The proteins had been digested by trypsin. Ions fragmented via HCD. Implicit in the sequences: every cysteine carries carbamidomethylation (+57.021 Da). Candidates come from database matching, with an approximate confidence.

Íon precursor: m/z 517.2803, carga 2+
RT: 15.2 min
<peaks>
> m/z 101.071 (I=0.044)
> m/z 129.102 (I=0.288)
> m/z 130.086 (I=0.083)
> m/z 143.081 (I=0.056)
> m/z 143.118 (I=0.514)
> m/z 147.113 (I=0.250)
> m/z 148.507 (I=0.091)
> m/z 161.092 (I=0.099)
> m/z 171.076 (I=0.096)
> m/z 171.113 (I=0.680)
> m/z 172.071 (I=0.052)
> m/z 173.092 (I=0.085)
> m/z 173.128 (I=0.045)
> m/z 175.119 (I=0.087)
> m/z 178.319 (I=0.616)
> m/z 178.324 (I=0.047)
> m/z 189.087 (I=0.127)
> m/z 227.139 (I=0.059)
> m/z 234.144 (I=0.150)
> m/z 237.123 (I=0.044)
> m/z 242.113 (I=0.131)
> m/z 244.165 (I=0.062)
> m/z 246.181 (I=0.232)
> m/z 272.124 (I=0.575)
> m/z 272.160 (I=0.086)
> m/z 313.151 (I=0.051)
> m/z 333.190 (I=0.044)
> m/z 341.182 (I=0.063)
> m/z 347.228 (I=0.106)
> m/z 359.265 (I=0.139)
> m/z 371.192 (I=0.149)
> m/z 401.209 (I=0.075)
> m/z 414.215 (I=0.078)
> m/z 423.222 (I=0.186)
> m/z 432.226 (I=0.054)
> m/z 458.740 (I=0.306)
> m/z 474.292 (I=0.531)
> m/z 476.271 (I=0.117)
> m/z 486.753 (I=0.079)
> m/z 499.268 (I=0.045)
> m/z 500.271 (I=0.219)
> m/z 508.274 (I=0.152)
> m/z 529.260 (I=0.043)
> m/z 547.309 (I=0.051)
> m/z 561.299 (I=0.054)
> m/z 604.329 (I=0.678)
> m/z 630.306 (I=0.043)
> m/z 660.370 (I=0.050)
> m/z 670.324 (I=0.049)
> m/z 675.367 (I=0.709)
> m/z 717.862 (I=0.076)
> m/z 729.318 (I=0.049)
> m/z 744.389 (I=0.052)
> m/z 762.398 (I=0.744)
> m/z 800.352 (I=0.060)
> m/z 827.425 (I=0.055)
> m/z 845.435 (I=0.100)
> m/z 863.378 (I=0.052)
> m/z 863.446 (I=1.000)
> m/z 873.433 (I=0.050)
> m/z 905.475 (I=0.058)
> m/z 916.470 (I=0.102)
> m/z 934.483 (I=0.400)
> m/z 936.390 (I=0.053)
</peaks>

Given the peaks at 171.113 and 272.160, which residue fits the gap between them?
It works out to 101.047, which fits threonine (T) (residue mass 101.048).

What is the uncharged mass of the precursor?
Neutral mass = 2 × (m/z − 1.00728) = 1032.546 Da.

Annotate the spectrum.
129.10 is y1-H2O; 130.09 is y1-NH3; 143.12 is a2; 147.11 is y1; 161.09 is internal TS-CO; 171.08 is internal TS-H2O; 171.11 is b2; 173.09 is internal AT; 189.09 is internal TS; 234.14 is y2; 244.17 is a3; 272.16 is b3; 341.18 is b4-H2O; 347.23 is y3; 371.19 is internal GAEL; 423.22 is y9-H2O 2+; 432.23 is y9 2+; 458.74 is y10-H2O 2+; 476.27 is y4; 508.27 is p-H2O 2+; 547.31 is y5; 604.33 is y6; 675.37 is y7; 744.39 is y8-H2O; 762.40 is y8; 845.44 is y9-H2O; 863.45 is y9; 916.47 is y10-H2O; 934.48 is y10

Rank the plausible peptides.
VATSAGAELSK
Confidence: confident
Next best: none found